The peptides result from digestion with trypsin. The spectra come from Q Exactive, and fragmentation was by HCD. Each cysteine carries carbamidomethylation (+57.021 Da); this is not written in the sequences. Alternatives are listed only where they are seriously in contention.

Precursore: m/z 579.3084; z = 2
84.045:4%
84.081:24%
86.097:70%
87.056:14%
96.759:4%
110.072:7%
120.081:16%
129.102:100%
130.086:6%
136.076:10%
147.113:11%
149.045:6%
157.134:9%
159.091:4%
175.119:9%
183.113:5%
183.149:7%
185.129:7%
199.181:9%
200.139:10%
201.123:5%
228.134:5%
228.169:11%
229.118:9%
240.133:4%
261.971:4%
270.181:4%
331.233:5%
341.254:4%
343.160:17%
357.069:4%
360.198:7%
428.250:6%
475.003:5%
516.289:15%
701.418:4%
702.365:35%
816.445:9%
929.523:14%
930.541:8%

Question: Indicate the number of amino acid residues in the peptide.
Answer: 11 residues in total.

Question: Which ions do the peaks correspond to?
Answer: {"175.12": "y1 +R", "360.20": "y4 +GGA", "516.29": "y6 +GV", "702.37": "y7 +W", "229.12": "b2 +LD", "343.16": "b3 +N", "201.12": "a2", "86.10": "L/I immonium", "87.06": "N immonium", "159.09": "W immonium"}

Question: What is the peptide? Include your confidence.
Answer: LDNIWGVGGAR
Probability: 99%
Competing matches: none found
Probably co-isolated: VKIDALADALK [z=2] - y1 147.11, b2 228.17, y3 331.23, b3 341.25, y7 701.42, y8 816.45, y9 929.52